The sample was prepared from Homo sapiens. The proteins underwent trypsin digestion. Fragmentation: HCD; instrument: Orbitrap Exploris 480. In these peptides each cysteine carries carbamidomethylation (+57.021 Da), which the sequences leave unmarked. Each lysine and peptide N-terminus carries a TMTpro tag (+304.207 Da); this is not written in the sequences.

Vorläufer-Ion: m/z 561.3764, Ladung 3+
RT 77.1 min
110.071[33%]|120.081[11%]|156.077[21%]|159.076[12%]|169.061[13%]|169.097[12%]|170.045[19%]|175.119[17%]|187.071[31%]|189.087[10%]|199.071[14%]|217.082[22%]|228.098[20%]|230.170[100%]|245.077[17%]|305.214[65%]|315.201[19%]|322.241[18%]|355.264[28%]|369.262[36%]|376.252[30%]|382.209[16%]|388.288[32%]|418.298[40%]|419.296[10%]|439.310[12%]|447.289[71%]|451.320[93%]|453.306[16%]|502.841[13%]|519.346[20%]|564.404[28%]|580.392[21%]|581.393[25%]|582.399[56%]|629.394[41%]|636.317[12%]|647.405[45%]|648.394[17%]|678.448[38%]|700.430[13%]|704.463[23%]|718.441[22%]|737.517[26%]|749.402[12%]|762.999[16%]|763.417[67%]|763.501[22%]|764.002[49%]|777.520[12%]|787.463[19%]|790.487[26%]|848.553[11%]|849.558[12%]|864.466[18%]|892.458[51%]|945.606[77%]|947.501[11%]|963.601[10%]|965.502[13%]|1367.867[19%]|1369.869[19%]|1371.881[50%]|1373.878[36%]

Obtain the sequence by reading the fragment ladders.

The precursor ion (m/z 561.3764, charge 3+) has a neutral mass of 1681.107 Da.

Reading from the C-terminal end, the y series starts at water plus a proton (19.018):
y1 451.320: +432.302 = K(+304.21)
y2 564.404: +113.084 = L/I
y3 678.448: +114.044 = N
y4 777.520: +99.072 = V
y5 848.553: +71.033 = A
y6 945.606: +97.053 = P
Subtract the last y ion from the whole peptide (MH+): 736.51 = K(+304.21) with the terminal +304.21

For the matched peptide, KPAVNIK, the calculated mass is 1681.107 Da. The ladders do not distinguish L from I.

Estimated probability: 0.99
Matched peaks: [(305.21, "whole tag"), (369.26, "b1^2"), (451.32, "y1"), (453.31, "b3^2"), (502.84, "b4^2"), (564.40, "y2"), (678.45, "y3"), (737.52, "b1"), (777.52, "y4"), (848.55, "y5"), (945.61, "y6")]